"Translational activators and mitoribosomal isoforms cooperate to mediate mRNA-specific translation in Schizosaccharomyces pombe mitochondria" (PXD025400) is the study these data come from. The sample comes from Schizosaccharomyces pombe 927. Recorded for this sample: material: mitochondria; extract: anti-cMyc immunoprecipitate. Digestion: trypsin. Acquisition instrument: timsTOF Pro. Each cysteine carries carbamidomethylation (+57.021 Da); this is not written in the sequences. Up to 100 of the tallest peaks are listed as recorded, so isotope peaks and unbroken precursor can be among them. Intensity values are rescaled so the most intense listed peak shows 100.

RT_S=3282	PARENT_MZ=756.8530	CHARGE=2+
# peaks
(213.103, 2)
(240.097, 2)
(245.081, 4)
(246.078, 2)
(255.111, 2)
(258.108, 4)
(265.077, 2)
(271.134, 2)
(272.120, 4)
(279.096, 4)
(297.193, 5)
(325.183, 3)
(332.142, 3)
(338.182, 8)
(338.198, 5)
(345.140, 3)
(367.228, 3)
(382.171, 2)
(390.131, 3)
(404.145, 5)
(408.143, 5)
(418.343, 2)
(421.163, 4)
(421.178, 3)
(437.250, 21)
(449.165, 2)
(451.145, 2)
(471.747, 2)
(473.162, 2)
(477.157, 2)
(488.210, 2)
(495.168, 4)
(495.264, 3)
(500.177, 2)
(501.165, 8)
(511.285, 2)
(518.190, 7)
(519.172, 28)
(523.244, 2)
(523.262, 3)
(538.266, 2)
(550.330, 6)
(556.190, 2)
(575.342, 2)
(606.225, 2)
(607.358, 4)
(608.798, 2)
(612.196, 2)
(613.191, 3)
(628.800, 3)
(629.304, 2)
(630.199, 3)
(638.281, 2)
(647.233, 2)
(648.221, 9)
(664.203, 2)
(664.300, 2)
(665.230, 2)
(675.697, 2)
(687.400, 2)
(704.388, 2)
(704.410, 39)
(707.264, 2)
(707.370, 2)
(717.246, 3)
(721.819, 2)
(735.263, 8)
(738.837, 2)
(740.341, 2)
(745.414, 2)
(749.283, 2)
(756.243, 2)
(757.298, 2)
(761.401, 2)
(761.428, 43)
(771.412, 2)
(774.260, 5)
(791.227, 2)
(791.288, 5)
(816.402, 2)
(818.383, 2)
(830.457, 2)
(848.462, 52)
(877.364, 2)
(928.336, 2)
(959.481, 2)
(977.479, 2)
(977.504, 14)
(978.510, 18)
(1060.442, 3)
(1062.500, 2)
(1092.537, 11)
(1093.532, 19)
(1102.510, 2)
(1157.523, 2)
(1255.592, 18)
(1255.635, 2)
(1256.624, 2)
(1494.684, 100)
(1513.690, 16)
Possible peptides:
1. QEYDESGPGIVYR (0.99)
Mods: none
Chemical formula: C66H97N17O24
Calculated mass: 1511.6892 Da
Bond coverage: 10 of 12
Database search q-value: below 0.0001
Source protein: Actin (act1, P10989)
Neutral mass: 1511.691 Da
Fragment assignments: 240.097 is b2-H2O, 258.108 is b2, 279.096 is internal YD, 338.182 is y2, 390.131 is internal EYD-H2O, 404.145 is b3-NH3, 408.143 is internal EYD, 421.178 is b3, 437.250 is y3, 495.168 is internal YDES, 518.190 is b4-H2O, 519.172 is b4-NH3, 550.330 is y4, 607.358 is y5, 647.233 is b5-H2O, 648.221 is b5-NH3, 665.230 is b5, 704.410 is y6, 761.428 is y7, 791.288 is b7-H2O, 830.457 is y8-H2O, 848.462 is y8, 959.481 is y9-H2O, 977.504 is y9, 1092.537 is y10, 1157.523 is b11-H2O, 1255.592 is y11